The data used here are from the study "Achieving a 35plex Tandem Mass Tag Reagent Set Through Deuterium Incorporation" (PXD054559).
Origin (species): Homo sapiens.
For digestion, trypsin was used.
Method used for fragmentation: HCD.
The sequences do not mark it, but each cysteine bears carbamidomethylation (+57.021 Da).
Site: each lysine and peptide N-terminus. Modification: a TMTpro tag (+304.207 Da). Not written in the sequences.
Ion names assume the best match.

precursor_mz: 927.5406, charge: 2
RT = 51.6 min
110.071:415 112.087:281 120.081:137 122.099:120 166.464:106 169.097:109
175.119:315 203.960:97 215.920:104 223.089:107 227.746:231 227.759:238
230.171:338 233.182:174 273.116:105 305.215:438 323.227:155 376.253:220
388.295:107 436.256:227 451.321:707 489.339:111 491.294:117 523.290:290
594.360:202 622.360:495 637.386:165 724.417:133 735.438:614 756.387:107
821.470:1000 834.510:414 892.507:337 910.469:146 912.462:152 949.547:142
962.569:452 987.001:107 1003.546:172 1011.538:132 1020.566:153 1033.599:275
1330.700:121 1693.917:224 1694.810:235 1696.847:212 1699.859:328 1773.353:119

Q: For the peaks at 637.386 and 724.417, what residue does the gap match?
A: With a residue mass of 87.032, serine (S) matches the gap of 87.031.

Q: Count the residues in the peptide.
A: The peptide has 12 residues.

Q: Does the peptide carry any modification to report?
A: Nope.

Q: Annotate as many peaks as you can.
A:
* 451.321 = y1
* 637.386 = y3
* 724.417 = y4
* 821.470 = y5
* 892.507 = y6
* 1020.566 = y7
* 436.256 = b1
* 523.290 = b2
* 622.360 = b3
* 735.438 = b4
* 834.510 = b5
* 962.569 = b6
* 1033.599 = b7
* 1003.546 = y7-NH3
* 594.360 = a3
* 169.097 = int. AP
* 305.215 = whole tag

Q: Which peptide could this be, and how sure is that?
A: {"MSVIVQAPSGEK": 0.99}

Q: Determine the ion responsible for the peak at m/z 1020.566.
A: m/z 1020.566 represents y7, namely the last 7 residues (QAPSGEK), charge 1+.

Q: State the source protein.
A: Phospholipid-transporting ATPase IF (ATP11B, Q9Y2G3), residues 579 to 590.